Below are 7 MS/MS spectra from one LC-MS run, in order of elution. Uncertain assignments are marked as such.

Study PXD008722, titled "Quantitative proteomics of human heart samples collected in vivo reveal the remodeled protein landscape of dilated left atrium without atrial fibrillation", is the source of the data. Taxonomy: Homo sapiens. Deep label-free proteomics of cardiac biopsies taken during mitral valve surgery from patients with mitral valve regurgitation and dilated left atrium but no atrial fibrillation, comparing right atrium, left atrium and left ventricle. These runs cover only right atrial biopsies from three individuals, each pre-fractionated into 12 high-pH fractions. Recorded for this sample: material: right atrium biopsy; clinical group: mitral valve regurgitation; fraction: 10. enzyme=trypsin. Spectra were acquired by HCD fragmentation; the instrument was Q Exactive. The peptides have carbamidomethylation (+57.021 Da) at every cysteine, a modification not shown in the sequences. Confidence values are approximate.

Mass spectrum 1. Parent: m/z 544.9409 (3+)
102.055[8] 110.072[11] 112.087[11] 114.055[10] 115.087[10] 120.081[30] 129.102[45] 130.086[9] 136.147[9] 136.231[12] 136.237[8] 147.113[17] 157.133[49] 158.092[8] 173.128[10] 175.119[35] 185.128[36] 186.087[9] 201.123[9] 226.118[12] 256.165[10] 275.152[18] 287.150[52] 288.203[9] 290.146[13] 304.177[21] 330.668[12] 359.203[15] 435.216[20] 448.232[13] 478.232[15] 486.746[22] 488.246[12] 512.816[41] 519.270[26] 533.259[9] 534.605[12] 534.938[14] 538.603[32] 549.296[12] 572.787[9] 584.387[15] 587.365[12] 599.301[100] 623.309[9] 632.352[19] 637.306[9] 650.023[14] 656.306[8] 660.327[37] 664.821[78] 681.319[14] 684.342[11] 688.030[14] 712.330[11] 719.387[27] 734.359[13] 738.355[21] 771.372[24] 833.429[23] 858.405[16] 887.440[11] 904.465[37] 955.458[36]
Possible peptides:
- FRMPQPSSGRESPR via the M+1 peak (90%)
Monoisotopic mass: 1630.7998 Da | Explained intensity: 50% | Source protein: NADH dehydrogenase [ubiquinone] flavoprotein 3, mitochondrial (NDUFV3, P56181) | Residues: 94-107
Peak assignments: 599.30 [y11++] | 664.82 [y12++] | 287.15 [b2-NH3] | 660.33 [b5] | 955.46 [y9-NH3] | 175.12 [y1] | 538.60 [precursor-H2O+++] | 120.08 [imm(F)] | 771.37 [y7-NH3] | 486.75 [y9++] | 304.18 [b2] | 435.22 [b3] | 858.41 [y8-NH3] | 478.23 [y9-NH3++] | 359.20 [y3] | 734.36 [y13-NH3++] | 226.12 [internal-PQ] | 330.67 [b5++] | 488.25 [y4] | 684.34 [y6-NH3] | 112.09 [imm(R-NH3)] | 572.79 [b10++] | 637.31 [b11++] | 656.31 [y12-NH3++] | 102.06 [imm(E)] | 158.09 [y1-NH3]

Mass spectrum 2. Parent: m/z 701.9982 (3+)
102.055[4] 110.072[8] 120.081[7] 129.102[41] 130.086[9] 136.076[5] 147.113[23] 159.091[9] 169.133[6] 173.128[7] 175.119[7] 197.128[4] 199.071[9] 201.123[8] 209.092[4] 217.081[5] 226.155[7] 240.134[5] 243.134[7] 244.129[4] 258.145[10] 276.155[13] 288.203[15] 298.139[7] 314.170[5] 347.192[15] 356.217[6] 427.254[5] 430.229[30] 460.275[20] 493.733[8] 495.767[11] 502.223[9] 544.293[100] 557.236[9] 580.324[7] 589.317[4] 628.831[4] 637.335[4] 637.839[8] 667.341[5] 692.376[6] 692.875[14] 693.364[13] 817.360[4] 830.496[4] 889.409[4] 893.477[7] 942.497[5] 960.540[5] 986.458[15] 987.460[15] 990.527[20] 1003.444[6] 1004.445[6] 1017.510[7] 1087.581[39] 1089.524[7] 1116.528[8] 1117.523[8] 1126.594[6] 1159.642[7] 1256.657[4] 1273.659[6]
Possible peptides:
- RKDCGEWAIPGGMVDPGEK via the M+2 peak (90%)
Monoisotopic mass: 2100.9721 Da | Explained intensity: 33% | Source protein: ADP-ribose pyrophosphatase, mitochondrial (NUDT9, Q9BW91) | Residues: 204-222
Peak assignments: 129.10 [y1-H2O] | 430.23 [y4] | 147.11 [y1] | 987.46 [y10 isotope] | 986.46 [y10] | 276.16 [y2] | 258.15 [y2-H2O] | 159.09 [imm(W)] | 130.09 [y1-NH3] | 557.24 [internal-PGGMVD] | 502.22 [b8++] | 1117.52 [b9 isotope] | 1116.53 [b9] | 493.73 [y10++] | 1004.45 [b8 isotope] | 1003.44 [b8] | 102.06 [imm(E)] | 889.41 [y9]

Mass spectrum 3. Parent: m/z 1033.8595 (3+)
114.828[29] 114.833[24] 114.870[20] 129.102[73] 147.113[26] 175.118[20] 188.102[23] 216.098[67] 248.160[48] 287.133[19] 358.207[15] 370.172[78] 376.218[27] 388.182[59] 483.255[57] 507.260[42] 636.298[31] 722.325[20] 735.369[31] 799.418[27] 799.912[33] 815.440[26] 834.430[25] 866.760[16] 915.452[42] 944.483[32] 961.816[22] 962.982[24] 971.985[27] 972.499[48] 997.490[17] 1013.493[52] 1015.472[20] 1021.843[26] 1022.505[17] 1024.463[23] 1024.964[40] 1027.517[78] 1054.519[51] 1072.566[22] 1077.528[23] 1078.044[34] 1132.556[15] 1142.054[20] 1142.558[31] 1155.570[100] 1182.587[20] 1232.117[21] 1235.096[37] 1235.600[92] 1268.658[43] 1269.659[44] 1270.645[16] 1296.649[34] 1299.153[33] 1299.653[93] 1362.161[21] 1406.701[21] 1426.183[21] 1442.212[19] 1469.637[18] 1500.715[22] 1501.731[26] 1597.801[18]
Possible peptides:
- NTATIKWEKPESDGGSKITGYVVEMQTK via the M+2 peak (99%)
Monoisotopic mass: 3096.5438 Da | Explained intensity: 76% | Source protein: Titin (TTN, Q8WZ42) | Residues: 26237-26264
Peak assignments: 1155.57 [y10] | 1299.65 [y23++ isotope] | 1235.60 [y22++ isotope] | 370.17 [b4-H2O] | 1027.52 [precursor-NH3+++] | 129.10 [y1-H2O] | 216.10 [b2] | 388.18 [b4] | 483.26 [b5-H2O] | 1013.49 [y19++] | 1054.52 [y9] | 248.16 [y2] | 1269.66 [y11 isotope] | 1268.66 [y11] | 915.45 [b17++] | 507.26 [y4] | 1235.10 [y22++] | 799.91 [y15++ isotope] | 1299.15 [y23++] | 944.48 [b8] | 1142.56 [y21++ isotope] | 735.37 [y6] | 636.30 [y5] | 376.22 [y3] | 799.42 [y15++] | 971.99 [b18++] | 815.44 [b7] | 147.11 [y1] | 1501.73 [b13 isotope] | 834.43 [y7] | 962.98 [b18-H2O++] | 188.10 [a2] | 1077.53 [y20++] | 1072.57 [b9] | 1500.72 [b13] | 1142.05 [y21++] | 287.13 [b3] | 1597.80 [y15] | 1022.51 [b19++] | 997.49 [y8] | 358.21 [y3-H2O] | 1132.56 [b21++]

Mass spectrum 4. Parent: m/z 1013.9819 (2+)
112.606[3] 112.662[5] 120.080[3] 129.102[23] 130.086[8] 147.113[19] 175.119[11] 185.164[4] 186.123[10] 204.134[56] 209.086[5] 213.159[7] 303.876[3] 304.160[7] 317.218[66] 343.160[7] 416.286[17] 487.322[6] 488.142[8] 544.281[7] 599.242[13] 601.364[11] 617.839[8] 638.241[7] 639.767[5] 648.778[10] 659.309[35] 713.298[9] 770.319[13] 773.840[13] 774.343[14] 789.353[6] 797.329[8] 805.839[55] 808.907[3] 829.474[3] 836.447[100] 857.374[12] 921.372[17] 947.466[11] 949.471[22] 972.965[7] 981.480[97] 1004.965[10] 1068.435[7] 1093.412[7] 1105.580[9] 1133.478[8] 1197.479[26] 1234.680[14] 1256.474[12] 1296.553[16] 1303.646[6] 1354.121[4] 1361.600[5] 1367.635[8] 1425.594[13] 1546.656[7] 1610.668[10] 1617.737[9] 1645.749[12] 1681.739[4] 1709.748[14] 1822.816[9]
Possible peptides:
- SRSNVDM(ox)DFEVENAVLGK via the M+1 peak (99%)
Monoisotopic mass: 2024.9473 Da | Explained intensity: 70% | Source protein: Coagulation factor XIII A chain (F13A1, P00488) | Residues: 515-532
Peak assignments: 981.48 [precursor-CH4SO++] | 317.22 [y3] | 204.13 [y2] | 805.84 [b14++] | 659.31 [b6] | 1197.48 [b10] | 129.10 [y1-H2O] | 147.11 [y1] | 921.37 [b8] | 416.29 [y4] | 1296.55 [b11] | 1709.75 [b15] | 770.32 [b13++] | 1425.59 [b12] | 599.24 [b10++] | 1645.75 [b15-CH4SO] | 857.37 [b8-CH4SO] | 601.36 [y6] | 648.78 [b11++] | 1610.67 [b14] | 1004.97 [precursor-NH3++] | 186.12 [y2-H2O] | 1822.82 [b16] | 713.30 [b12++] | 1105.58 [y10] | 1367.64 [y12] | 130.09 [y1-NH3] | 797.33 [b14-NH3++] | 1133.48 [b10-CH4SO] | 213.16 [internal-VL] | 544.28 [b5] | 1068.44 [b9] | 343.16 [internal-VEN] | 1303.65 [y12-CH4SO] | 487.32 [y5] | 1361.60 [b12-CH4SO] | 639.77 [b11-H2O++] | 185.16 [internal-VL-CO] | 1681.74 [a15] | 829.47 [y8] | 120.08 [imm(F)]

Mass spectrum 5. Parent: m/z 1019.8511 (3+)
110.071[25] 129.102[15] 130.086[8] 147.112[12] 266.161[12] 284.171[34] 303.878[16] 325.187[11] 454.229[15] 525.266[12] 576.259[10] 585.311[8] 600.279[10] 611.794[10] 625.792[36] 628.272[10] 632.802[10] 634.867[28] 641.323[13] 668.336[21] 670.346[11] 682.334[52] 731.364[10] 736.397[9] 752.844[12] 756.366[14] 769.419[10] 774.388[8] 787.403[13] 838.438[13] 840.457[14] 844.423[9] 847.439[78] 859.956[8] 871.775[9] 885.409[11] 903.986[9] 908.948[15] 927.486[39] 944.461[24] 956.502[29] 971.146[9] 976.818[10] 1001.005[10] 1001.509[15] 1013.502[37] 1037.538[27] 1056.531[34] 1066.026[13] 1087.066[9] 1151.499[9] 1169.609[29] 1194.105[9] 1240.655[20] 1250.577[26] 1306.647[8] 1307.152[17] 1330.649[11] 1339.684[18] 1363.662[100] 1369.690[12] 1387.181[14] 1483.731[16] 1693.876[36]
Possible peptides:
- VFDEHKEHEVIPLNEALESAKDEIHK via the M+1 peak (99%)
Monoisotopic mass: 3055.5251 Da | Explained intensity: 75% | Source protein: Fibronectin type III and SPRY domain-containing protein 2 (FSD2, A1L4K1) | Residues: 193-218
Peak assignments: 1363.66 [b11] | 847.44 [y15++] | 682.33 [b11++] | 927.49 [y8] | 1013.50 [precursor-H2O+++] | 1693.88 [y15] | 625.79 [b10++] | 284.17 [y2] | 1056.53 [y9] | 1169.61 [y10] | 1250.58 [b10] | 110.07 [imm(H)] | 944.46 [b16++] | 1240.66 [y11] | 1483.73 [y13] | 1001.51 [b17++ isotope] | 129.10 [y1-H2O] | 454.23 [internal-PLNE] | 908.95 [b15++] | 840.46 [y7] | 1387.18 [b24++] | 756.37 [b6] | 838.44 [y15-H2O++] | 787.40 [b13++] | 641.32 [y5] | 1369.69 [y12] | 147.11 [y1] | 266.16 [y2-H2O] | 525.27 [internal-PLNEA] | 1330.65 [b23++] | 325.19 [internal-PLN] | 885.41 [b7] | 576.26 [b9++] | 628.27 [b5] | 1001.01 [b17++] | 600.28 [a5] | 769.42 [y6] | 844.42 [b14++] | 903.99 [y16++] | 1151.50 [b9] | 130.09 [y1-NH3] | 585.31 [y10++]

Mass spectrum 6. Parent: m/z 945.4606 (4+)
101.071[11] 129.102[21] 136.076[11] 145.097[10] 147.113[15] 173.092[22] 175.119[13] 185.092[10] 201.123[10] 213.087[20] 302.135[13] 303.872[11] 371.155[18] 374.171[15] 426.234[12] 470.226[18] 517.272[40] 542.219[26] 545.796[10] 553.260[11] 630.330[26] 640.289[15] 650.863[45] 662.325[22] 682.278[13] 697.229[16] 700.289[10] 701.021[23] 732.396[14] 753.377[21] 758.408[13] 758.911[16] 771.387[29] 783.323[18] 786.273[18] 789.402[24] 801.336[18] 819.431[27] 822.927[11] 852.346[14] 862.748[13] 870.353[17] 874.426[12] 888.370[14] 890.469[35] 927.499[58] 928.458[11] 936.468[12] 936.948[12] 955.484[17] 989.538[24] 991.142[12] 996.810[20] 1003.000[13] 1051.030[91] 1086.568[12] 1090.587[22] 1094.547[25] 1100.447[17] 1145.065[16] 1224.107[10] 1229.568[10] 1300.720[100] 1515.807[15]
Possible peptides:
- TAESVTSLPSQNN(deam)GTTSPDPFESQPLTVASSKPSSAR via the M+2 peak (70%)
- TAESVTSLPSQN(deam)NGTTSPDPFESQPLTVASSKPSSAR via the M+2 peak (15%)
Source protein: Epsin-2 (EPN2, O95208) | Residues: 470-506
Peak assignments, assuming the first: 1300.72 [y13] | 1051.03 [y20++] | 650.86 [y13++] | 517.27 [y5] | 890.47 [y9] | 771.39 [b8-H2O] | 819.43 [y8] | 630.33 [y18+++] | 542.22 [internal-PSQNN(deam)] | 1094.55 [y21++] | 789.40 [b8] | 989.54 [y10] | 701.02 [y20+++] | 1090.59 [y11] | 173.09 [b2] | 996.81 [y29+++] | 213.09 [internal-PD] | 470.23 [b5-H2O] | 371.16 [b4-H2O] | 1145.07 [y22++] | 758.91 [y15++ isotope] | 1515.81 [y15] | 374.17 [internal-PFE] | 732.40 [y7] | 175.12 [y1] | 758.41 [y15++] | 302.14 [b3] | 426.23 [internal-LPSQ] | 822.93 [y16++] | 101.07 [imm(Q)] | 185.09 [internal-PS] | 1224.11 [y24++] | 201.12 [internal-VT] | 545.80 [y11++] | 145.10 [a2]

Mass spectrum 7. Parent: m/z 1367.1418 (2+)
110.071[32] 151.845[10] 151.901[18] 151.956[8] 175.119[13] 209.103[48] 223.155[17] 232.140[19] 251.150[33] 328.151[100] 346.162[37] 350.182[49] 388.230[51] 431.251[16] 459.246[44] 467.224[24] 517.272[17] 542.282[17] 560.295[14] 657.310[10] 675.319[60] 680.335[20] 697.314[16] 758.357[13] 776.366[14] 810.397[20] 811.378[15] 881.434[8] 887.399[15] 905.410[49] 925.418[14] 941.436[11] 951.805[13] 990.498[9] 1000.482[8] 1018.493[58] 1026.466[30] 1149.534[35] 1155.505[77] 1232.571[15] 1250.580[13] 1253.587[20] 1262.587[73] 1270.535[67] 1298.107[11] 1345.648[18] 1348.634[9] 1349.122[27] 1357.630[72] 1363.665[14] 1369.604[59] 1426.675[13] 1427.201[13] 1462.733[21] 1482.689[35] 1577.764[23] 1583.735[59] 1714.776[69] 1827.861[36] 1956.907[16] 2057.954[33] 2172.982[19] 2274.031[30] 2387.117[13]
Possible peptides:
- HAHLTDTEIMTLVDETNMYEGVGR via the M+1 peak (99%)
Monoisotopic mass: 2731.2582 Da | Explained intensity: 88% | Source protein: Prefoldin subunit 1 (PFDN1, O60925) | Residues: 43-66
Peak assignments: 328.15 [b3-H2O] | 1155.51 [y10] | 1262.59 [y22++] | 1357.63 [precursor-H2O++] | 1714.78 [y15] | 1270.54 [y11] | 675.32 [b6] | 1583.74 [y14] | 1369.60 [y12] | 1018.49 [b9] | 388.23 [y4] | 905.41 [b8] | 209.10 [b2] | 459.25 [b4] | 346.16 [b3] | 1827.86 [y16] | 1149.53 [b10] | 1482.69 [y13] | 251.15 [internal-HL] | 2057.95 [y18] | 110.07 [imm(H)] | 1026.47 [y9] | 2274.03 [y20] | 467.22 [internal-HLTD] | 1577.76 [b14] | 1462.73 [b13] | 680.34 [y6] | 1253.59 [y22-H2O++] | 2172.98 [y19] | 232.14 [y2] | 1345.65 [b12-H2O] | 223.16 [internal-HL-CO] | 517.27 [y5] | 542.28 [b5-H2O] | 1956.91 [y17] | 431.25 [a4] | 1232.57 [b11-H2O] | 887.40 [b8-H2O] | 811.38 [y7] | 925.42 [y8] | 1363.67 [b12] | 560.30 [b5] | 776.37 [b7] | 758.36 [b7-H2O] | 2387.12 [y21] | 1250.58 [b11] | 175.12 [y1] | 1298.11 [y23++] | 657.31 [b6-H2O] | 990.50 [a9] | 1000.48 [b9-H2O]